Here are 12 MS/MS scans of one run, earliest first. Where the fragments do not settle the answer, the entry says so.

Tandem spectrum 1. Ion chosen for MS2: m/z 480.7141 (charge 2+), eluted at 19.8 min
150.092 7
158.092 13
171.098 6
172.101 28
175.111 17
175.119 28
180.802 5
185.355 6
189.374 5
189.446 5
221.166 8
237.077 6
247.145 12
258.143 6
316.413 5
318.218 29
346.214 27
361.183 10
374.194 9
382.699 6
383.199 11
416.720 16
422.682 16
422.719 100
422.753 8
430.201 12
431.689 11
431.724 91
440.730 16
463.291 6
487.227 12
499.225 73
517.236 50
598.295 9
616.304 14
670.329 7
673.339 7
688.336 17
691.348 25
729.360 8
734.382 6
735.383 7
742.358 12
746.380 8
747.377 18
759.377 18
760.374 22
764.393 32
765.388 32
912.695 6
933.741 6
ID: no reliable match

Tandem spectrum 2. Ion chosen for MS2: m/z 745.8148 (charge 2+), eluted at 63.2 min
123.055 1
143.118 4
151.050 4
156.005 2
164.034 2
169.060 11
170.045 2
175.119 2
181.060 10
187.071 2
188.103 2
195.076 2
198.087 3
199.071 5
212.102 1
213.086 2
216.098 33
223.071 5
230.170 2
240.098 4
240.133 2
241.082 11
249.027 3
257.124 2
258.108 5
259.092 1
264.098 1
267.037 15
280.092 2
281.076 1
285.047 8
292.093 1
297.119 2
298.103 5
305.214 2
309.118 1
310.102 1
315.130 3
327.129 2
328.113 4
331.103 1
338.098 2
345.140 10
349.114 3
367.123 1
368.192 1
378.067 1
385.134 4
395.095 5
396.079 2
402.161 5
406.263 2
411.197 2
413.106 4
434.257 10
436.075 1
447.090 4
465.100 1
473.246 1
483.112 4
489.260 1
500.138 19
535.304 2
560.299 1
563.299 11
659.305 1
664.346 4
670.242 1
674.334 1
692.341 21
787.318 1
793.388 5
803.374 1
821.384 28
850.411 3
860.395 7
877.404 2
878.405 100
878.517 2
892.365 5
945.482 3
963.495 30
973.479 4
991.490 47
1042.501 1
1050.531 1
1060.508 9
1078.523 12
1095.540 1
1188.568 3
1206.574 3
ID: no confident match

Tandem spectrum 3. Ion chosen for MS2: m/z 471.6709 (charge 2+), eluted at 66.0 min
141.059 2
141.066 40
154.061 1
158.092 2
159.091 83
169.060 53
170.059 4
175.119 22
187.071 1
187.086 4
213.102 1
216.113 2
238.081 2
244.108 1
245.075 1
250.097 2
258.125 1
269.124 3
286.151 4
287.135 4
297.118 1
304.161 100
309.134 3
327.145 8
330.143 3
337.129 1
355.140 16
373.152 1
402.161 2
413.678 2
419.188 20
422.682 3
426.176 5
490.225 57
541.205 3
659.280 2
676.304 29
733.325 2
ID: (ac)-S(ph)GWADER [confident]
Chemical formula: C36H52N11O17P | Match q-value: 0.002 | From protein: Serine/arginine-rich splicing factor 9 (SRSF9, Q13242) | Protein's organism: Homo sapiens | Order taken from the database: none
Ions assigned: y1-NH3 (158.092), imm. W (159.091), b2-H3PO4 (169.060), y1 (175.119), int. AD (187.071), int. GW-CO (216.113), int. GW (244.108), int. DE (245.075), int. WA (258.125), y2-H2O (286.151), y2-NH3 (287.135), y2 (304.161), y5-NH3^2+ (330.143), b3-H3PO4 (355.140), int. WAD (373.152), y3-NH3 (402.161), y3 (419.188), precursor-H3PO4^2+ (422.682), b4-H3PO4 (426.176), y4 (490.225), b5-H3PO4 (541.205), y5-NH3 (659.280), y5 (676.304), y6 (733.325)

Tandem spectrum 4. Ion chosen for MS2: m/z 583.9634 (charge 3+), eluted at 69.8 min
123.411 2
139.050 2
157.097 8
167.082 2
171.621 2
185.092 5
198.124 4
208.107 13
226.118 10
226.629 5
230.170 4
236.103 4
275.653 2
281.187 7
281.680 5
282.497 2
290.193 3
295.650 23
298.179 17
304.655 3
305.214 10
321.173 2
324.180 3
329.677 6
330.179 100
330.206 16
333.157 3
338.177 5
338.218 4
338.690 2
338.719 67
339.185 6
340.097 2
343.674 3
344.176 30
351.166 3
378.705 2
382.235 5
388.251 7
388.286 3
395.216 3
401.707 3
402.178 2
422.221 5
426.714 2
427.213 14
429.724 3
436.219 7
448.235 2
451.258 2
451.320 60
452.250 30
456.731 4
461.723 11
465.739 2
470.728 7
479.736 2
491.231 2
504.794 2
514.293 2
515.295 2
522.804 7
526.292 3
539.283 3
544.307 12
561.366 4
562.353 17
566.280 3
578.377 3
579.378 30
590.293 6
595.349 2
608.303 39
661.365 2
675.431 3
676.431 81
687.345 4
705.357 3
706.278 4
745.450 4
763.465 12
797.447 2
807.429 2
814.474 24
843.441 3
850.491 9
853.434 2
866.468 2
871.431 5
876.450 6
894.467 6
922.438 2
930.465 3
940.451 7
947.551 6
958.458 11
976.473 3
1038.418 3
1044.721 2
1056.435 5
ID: (tmtpro)-M(ox)SS(ph)PPSSPQK(tmtpro) [fairly confident]
Chemical formula: C59[13C]14H123N14[15N]4O26PS | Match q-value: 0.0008 | From protein: Fibronectin type-III domain-containing protein 3A (FNDC3A, Q9Y2H6) | Protein's organism: Homo sapiens | Order taken from the database: none
Ions assigned: int. PS-CO (157.097), int. PS-H2O (167.082), int. PS (185.092), int. PQ-CO (198.124), int. PQ (226.118), y2-NH3^2+ (281.680), y2^2+ (290.193), tag ion (305.214), y3-NH3^2+ (330.206), y3^2+ (338.719), y4^2+ (382.235), y1 (451.320), b1 (452.250), y7-NH3^2+ (514.293), y7^2+ (522.804), b2 (539.283), y2-H2O (561.366), y2-NH3 (562.353), y2 (579.378), b3-H3PO4 (608.303), y3 (676.431), b4-H3PO4 (705.357), b3 (706.278), y4-H2O (745.450), y4 (763.465), y5 (850.491), y6 (947.551), b7-H3PO4 (976.473), b7-H2O (1056.435)

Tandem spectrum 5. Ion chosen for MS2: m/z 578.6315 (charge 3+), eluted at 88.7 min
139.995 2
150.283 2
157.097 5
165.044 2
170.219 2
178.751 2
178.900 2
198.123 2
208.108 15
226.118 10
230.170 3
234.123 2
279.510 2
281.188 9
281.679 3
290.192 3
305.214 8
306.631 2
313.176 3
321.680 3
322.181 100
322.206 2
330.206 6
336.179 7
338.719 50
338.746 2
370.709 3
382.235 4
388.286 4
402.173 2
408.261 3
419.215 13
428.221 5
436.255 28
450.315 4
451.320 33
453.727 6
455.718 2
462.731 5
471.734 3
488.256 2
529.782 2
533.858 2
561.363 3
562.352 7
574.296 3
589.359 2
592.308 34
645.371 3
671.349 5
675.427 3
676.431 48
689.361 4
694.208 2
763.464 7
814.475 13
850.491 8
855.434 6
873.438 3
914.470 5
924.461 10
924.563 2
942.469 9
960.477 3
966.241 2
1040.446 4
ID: (tmtpro)-MSS(ph)PPSSPQK(tmtpro) [fairly confident]; or (tmtpro)-MS(ph)SPPSSPQK(tmtpro) [doubtful]
The peaks do not settle the modification site.
Chemical formula: C59[13C]14H123N14[15N]4O25PS | From protein: Fibronectin type-III domain-containing protein 3A (FNDC3A, Q9Y2H6) | Protein's organism: Homo sapiens | Order taken from the database: S2-P5
Ions assigned (best match): int. PQ-CO (198.123), int. PQ (226.118), y2-NH3^2+ (281.679), y2^2+ (290.192), tag ion (305.214), y3-NH3^2+ (330.206), y3^2+ (338.719), y4^2+ (382.235), a1 (408.261), b1 (436.255), y1 (451.320), y2-NH3 (562.352), b3-H3PO4 (592.308), y3 (676.431), b4-H3PO4 (689.361), y4 (763.464), y5 (850.491), b6-H3PO4 (873.438), b7-H3PO4 (960.477), b7-H2O (1040.446)

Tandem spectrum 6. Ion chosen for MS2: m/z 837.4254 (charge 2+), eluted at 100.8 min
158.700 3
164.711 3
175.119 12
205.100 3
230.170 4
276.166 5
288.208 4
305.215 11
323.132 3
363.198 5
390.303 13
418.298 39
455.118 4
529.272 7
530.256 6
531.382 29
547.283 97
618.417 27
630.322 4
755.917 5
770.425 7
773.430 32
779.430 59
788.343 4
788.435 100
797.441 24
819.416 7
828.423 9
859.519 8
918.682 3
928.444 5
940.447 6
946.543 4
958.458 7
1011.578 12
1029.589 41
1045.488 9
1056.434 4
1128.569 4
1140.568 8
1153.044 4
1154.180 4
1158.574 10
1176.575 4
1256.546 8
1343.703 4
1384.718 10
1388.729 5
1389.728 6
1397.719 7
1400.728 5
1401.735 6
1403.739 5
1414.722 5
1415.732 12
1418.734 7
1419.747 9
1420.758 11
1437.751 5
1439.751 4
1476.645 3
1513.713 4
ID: (tmtpro)-IISPGSST(ph)PSSTR [confident]
Chemical formula: C61[13C]7H118N17[15N]2O27P | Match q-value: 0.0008 | From protein: Regulation of nuclear pre-mRNA domain-containing protein 2 (RPRD2, Q5VT52) | Protein's organism: Homo sapiens | Order taken from the database: P4-S6, P9-S10
Ions assigned: y1 (175.119), y2 (276.166), tag ion (305.215), y3 (363.198), a1 (390.303), b1 (418.298), y5-H2O (529.272), y5-NH3 (530.256), b2 (531.382), y5 (547.283), b3 (618.417), y6-H3PO4 (630.322), precursor-H3PO4^2+ (788.435), precursor-H2O^2+ (828.423), b6 (859.519), b7 (946.543), y10-H3PO4 (958.458), b8-H3PO4 (1029.589), y11-H3PO4 (1045.488), y10 (1056.434), y12-H3PO4 (1158.574), y12 (1256.546)

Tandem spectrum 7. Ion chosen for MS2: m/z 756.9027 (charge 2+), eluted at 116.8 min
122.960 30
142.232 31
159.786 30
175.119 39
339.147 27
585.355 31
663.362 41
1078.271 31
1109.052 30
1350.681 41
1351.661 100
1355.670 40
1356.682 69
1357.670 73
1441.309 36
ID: unidentified

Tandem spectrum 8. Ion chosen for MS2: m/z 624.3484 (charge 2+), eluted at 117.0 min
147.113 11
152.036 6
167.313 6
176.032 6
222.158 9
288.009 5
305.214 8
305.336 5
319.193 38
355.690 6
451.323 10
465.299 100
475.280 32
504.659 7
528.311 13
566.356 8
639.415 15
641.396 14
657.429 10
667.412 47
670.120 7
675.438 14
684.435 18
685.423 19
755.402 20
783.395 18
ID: unidentified

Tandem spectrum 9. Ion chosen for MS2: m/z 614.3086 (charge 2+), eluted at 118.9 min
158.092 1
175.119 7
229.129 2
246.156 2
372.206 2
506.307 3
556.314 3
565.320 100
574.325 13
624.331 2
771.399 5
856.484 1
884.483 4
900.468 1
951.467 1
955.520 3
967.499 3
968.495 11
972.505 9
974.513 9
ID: (tmtpro)-S(ph)YSFIAR [tentative]; or (tmtpro)-SYS(ph)FIAR [doubtful]
The peaks do not settle the modification site.
From protein: Calcium homeostasis endoplasmic reticulum protein (CHERP, Q8IWX8) | Protein's organism: Homo sapiens
Ions assigned (best match): y1-NH3 (158.092), y1 (175.119), y2-NH3 (229.129), y2 (246.156), y4 (506.307), precursor-H3PO4^2+ (565.320), b3-H3PO4 (624.331), b4-H3PO4 (771.399), b5-H3PO4 (884.483), b6-H3PO4 (955.520)

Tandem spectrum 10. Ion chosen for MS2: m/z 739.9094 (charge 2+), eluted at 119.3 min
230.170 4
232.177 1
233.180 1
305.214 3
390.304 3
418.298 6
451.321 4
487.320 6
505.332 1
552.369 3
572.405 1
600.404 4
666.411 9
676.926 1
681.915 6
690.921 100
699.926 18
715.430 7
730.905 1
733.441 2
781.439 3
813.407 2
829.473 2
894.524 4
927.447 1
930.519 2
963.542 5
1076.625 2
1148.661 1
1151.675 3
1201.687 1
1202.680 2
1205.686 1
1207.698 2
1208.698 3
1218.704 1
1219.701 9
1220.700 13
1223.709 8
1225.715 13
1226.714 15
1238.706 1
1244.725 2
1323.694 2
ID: (tmtpro)-LS(ph)LDNTK(tmtpro) [confident]
Chemical formula: C49[13C]14H110N11[15N]4O22P | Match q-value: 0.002 | From protein: Reticulon-4 (RTN4, Q9NQC3) | Protein's organism: Homo sapiens | Order taken from the database: none
Ions assigned: tag ion (305.214), a1 (390.304), b1 (418.298), y1 (451.321), b2-H3PO4 (487.320), y2 (552.369), b3-H3PO4 (600.404), y3 (666.411), precursor-H3PO4^2+ (690.921), b4-H3PO4 (715.430), precursor-H2O^2+ (730.905), y4 (781.439), b4 (813.407), b5-H3PO4 (829.473), y5 (894.524), b5 (927.447), b6-H3PO4 (930.519), y6-H3PO4 (963.542)

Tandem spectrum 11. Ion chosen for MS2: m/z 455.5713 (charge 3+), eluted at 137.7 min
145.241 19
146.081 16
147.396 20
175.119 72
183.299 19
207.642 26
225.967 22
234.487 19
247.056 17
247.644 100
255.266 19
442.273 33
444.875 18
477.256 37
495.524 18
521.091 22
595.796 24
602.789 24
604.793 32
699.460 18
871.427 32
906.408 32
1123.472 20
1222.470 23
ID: (tmtpro)-HEANDYRR [tentative]
Ions assigned: y1 (175.119), y3^2+ (247.644), b1 (442.273), y3-NH3 (477.256), b7^2+ (595.796), b5 (871.427), y7-NH3 (906.408)

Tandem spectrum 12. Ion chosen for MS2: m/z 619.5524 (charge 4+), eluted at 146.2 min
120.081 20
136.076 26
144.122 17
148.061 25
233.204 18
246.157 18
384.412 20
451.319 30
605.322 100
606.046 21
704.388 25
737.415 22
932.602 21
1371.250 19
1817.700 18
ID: no peptide assigned

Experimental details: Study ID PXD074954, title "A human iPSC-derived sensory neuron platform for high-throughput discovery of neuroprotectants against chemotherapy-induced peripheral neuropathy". The sample analysed here came from Homo sapiens. The sample: run type: fraction series; extract: Fe-NTA phosphopeptide enrichment; fraction: 1. The digestion used trypsin. Fragmentation: HCD; instrument: Orbitrap Ascend.